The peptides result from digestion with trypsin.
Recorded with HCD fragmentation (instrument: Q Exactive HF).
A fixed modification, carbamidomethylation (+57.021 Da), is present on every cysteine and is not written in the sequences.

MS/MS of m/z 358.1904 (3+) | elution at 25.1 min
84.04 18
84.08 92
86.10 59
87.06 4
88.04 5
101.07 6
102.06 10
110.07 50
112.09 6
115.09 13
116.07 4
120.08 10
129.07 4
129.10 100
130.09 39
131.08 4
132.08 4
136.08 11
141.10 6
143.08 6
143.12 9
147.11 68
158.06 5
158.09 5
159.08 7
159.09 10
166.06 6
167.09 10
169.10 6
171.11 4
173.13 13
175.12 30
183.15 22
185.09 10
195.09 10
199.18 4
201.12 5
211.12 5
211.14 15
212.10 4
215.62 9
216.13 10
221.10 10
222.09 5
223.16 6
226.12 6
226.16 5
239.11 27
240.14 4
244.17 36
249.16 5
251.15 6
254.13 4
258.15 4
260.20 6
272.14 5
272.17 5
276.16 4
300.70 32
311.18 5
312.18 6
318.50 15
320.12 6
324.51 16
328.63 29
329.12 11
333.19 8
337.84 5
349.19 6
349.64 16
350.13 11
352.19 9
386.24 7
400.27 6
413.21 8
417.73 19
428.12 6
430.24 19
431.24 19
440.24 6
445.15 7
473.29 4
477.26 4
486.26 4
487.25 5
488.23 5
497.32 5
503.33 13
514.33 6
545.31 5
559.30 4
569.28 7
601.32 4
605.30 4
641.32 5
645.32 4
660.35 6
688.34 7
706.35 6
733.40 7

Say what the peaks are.
147.11 = y1 +K; 733.40 = y6; 417.73 = y7(2+) +T; 486.26 = y8(2+) +H; 324.51 = y8(3+); 239.11 = b2 +TH; 129.10 = y1-18; 130.09 = y1-17; 221.10 = b2-18; 211.12 = a2; 352.19 = p-18(3+); 84.04 = immonium E-18; 84.08 = immonium K-17; 102.06 = immonium E; 110.07 = immonium H; 112.09 = immonium R-17; 120.08 = immonium F

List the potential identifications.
{"THTGERPFK": "98%"}